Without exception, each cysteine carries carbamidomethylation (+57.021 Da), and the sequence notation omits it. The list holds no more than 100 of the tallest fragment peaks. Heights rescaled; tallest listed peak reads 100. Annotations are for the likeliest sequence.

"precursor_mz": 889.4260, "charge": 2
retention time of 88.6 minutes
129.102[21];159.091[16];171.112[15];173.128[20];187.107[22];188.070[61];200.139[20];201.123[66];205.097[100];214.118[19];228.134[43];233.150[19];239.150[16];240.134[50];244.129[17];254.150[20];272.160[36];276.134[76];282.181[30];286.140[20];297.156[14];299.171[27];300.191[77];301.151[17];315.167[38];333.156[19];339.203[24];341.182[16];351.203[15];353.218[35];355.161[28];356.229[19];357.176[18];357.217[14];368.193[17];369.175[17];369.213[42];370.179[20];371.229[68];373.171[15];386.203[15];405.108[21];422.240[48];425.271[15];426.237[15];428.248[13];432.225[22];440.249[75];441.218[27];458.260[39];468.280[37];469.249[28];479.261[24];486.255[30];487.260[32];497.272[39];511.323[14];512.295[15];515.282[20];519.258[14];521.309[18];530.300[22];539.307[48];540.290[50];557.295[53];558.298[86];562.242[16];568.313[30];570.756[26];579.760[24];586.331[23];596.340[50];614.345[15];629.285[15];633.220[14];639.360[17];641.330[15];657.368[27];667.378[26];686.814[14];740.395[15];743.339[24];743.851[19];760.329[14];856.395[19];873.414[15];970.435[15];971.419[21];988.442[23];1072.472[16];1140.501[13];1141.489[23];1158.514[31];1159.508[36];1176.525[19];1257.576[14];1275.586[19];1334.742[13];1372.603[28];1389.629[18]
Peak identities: 205.097 (y1), 276.134 (y2), 356.229 (b3), 760.329 (b6), 873.414 (b7), 988.442 (b8), 1176.525 (b10), 1275.586 (b11), 1389.629 (b12), 239.150 (b2-18), 240.134 (b2-17), 339.203 (b3-17), 970.435 (b8-18), 971.419 (b8-17), 1158.514 (b10-18), 579.760 (b10-18^2), 1257.576 (b11-18), 1372.603 (b12-17), 299.171 (internal-NLA), 301.151 (internal-SVN), 405.108 (internal-CED), 159.091 (imm(W)), 1159.508 (b10-18 M+1)
Proposed sequence: QKVCEDLDTSVNLAW
Match confidence: near certain
Mods: only the fixed ones; Molecular formula: C76H120N20O27S; Calculated mass: 1776.8352 Da; Matched intensity: 23%; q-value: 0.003; Protein match: Non-selective voltage-gated ion channel VDAC2 (VDAC2, P45880)

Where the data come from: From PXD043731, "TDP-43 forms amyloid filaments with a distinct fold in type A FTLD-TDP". Organism: Homo sapiens. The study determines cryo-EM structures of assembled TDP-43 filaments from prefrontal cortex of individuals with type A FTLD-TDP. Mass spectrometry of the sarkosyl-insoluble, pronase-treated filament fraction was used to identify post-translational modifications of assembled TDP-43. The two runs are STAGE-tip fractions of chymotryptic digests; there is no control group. Peptides were produced with chymotrypsin as the protease. For these measurements the instrument was Orbitrap Eclipse and fragmentation was done by HCD.